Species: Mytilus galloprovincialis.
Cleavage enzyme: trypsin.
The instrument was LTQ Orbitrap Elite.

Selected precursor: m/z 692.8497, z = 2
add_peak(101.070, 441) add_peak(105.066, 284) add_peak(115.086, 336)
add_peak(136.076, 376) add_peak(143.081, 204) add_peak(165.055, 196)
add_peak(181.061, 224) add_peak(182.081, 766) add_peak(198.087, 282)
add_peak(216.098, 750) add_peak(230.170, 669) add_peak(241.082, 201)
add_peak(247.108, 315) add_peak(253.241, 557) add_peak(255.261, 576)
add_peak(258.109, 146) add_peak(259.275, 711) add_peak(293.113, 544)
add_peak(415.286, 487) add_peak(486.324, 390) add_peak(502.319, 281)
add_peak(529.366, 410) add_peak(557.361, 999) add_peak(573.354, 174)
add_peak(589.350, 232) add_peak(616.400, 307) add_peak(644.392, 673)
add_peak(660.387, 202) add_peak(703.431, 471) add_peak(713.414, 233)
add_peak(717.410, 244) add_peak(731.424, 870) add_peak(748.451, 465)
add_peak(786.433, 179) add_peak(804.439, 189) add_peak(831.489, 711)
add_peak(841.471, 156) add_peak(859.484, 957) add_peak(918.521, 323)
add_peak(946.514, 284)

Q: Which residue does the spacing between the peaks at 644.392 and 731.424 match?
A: The separation is 87.032, consistent with serine (S) at residue mass 87.032.

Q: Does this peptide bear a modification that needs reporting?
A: Yes, it carries a TMT 6/10/11-plex tag on K4.

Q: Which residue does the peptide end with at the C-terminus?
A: Tyrosine, i.e. Y.

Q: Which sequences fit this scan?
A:
1. AAGK(+229.16)SSQSQEY, probability 99%

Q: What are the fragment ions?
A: 101.070 is Q immonium | 115.086 is a2 | 136.076 is Y immonium | 143.081 is b2 | 182.081 is y1 | 230.170 is whole tag | 293.113 is y2-H2O | 486.324 is internal AGK(+229.16) | 502.319 is internal GK(+229.16)S | 529.366 is a4 | 557.361 is b4 | 573.354 is internal AGK(+229.16)S | 589.350 is internal GK(+229.16)SS | 616.400 is a5 | 644.392 is b5 | 660.387 is internal K(+229.16)SSQ | 703.431 is a6 | 713.414 is b6-H2O | 731.424 is b6 | 831.489 is a7 | 841.471 is b7-H2O | 859.484 is b7 | 918.521 is a8 | 946.514 is b8

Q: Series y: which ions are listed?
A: y1.

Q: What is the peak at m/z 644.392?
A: The peak at m/z 644.392 belongs to b5, i.e. the first 5 residues (AAGKS), charge 1+.